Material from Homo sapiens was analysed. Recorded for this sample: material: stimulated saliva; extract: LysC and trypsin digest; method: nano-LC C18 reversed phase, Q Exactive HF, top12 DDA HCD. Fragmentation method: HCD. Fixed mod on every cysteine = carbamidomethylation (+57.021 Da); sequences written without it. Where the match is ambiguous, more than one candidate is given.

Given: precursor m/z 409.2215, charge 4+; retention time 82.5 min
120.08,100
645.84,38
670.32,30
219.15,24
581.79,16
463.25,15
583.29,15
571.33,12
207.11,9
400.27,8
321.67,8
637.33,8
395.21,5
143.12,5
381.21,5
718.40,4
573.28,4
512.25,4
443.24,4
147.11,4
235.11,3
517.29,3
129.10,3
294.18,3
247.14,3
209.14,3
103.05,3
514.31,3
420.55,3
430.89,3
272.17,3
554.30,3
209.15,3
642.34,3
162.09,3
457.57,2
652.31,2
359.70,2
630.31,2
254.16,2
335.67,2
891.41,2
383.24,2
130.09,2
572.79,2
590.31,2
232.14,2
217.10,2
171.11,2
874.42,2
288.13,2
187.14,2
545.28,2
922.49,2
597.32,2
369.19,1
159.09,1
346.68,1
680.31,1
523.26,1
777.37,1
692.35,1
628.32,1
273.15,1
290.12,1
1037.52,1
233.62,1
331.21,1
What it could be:
1. FVPPRDGFFGNPRK: near certain, 99%
PTMs: none | Formula: C77H112N22O18
Interpreted peaks: 120.08 imm(F), 129.10 y1-H2O, 130.09 y1-NH3, 147.11 y1, 219.15 a2, 247.14 b2, 254.16 PR internal, 294.18 VPP internal, 359.70 y6^2+, 369.19 PRD internal, 383.24 y3-NH3, 400.27 y3, 430.89 y11^3+, 463.25 y12^3+, 514.31 y4, 523.26 b9-H2O^2+, 554.30 y5-NH3, 571.33 y5, 573.28 PRDGF internal, 597.32 y10^2+, 637.33 y11-NH3^2+, 645.84 y11^2+, 718.40 y6, 922.49 y8, 1037.52 y9